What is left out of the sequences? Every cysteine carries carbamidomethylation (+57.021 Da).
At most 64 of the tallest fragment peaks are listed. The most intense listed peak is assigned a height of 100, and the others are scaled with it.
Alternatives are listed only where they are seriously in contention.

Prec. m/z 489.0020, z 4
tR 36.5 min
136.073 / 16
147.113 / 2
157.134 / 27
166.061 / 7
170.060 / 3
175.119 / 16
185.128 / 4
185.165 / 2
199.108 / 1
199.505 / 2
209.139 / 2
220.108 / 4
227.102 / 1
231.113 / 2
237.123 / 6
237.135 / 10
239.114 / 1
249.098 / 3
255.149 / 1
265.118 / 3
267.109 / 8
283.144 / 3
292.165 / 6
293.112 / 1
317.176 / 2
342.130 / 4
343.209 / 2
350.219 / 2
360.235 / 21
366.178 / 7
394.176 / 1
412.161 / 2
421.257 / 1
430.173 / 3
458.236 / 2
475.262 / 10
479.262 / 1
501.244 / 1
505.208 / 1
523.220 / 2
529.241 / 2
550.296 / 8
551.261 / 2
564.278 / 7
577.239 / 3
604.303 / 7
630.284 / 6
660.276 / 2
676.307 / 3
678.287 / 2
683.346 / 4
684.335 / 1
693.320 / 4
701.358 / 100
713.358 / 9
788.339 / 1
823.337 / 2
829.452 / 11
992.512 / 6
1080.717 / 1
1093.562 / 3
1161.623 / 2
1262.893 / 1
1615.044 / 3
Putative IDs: {"ALVHEYFTYKPEDGKR": 0.99}
Calculated monoisotopic mass: 1951.9792 Da | Precursor error: -0.2 ppm | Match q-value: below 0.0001 | From protein: Elongation factor 1-gamma, putative (G4LXB1) | Protein's organism: Schistosoma mansoni | Precursor neutral mass: 1951.979 Da | Stretches of unproven order: A1-L2, V3-H4, G14-K15
Matched peaks:
136.073 / 16 "Imm-Y"
147.113 / 2 "?"
157.134 / 27 "a2"
166.061 / 7 "?"
170.060 / 3 "?"
175.119 / 16 "y1"
185.128 / 4 "b2"
185.165 / 2 "?"
199.108 / 1 "internal PE-CO"
199.505 / 2 "?"
209.139 / 2 "internal VH-CO"
220.108 / 4 "?"
227.102 / 1 "internal PE"
231.113 / 2 "?"
237.123 / 6 "internal TY-CO"
237.135 / 10 "internal VH"
239.114 / 1 "internal HE-CO"
249.098 / 3 "internal HE-H2O"
255.149 / 1 "?"
265.118 / 3 "internal TY"
267.109 / 8 "internal HE"
283.144 / 3 "?"
292.165 / 6 "internal YK"
293.112 / 1 "internal EY"
317.176 / 2 "?"
342.130 / 4 "internal PED"
343.209 / 2 "y3-NH3"
350.219 / 2 "internal LVH"
360.235 / 21 "y3"
366.178 / 7 "internal VHE"
394.176 / 1 "?"
412.161 / 2 "internal HEY-H2O"
421.257 / 1 "b4"
430.173 / 3 "internal HEY"
458.236 / 2 "y4-NH3"
475.262 / 10 "y4"
479.262 / 1 "internal LVHE"
501.244 / 1 "?"
505.208 / 1 "?"
523.220 / 2 "?"
529.241 / 2 "internal VHEY"
550.296 / 8 "b5"
551.261 / 2 "?"
564.278 / 7 "?"
577.239 / 3 "internal HEYF"
604.303 / 7 "y5"
630.284 / 6 "?"
660.276 / 2 "?"
676.307 / 3 "?"
678.287 / 2 "?"
683.346 / 4 "y6-H2O"
684.335 / 1 "y6-NH3"
693.320 / 4 "?"
701.358 / 100 "y6"
713.358 / 9 "b6"
788.339 / 1 "?"
823.337 / 2 "?"
829.452 / 11 "y7"
992.512 / 6 "y8"
1080.717 / 1 "?"
1093.562 / 3 "y9"
1161.623 / 2 "?"
1262.893 / 1 "?"
1615.044 / 3 "?"

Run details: The sample was obtained from Schistosoma mansoni. Recorded for this sample: material: esophageal fragment; time: adult, 45 days after mouse infection. Proteolysis was carried out with trypsin.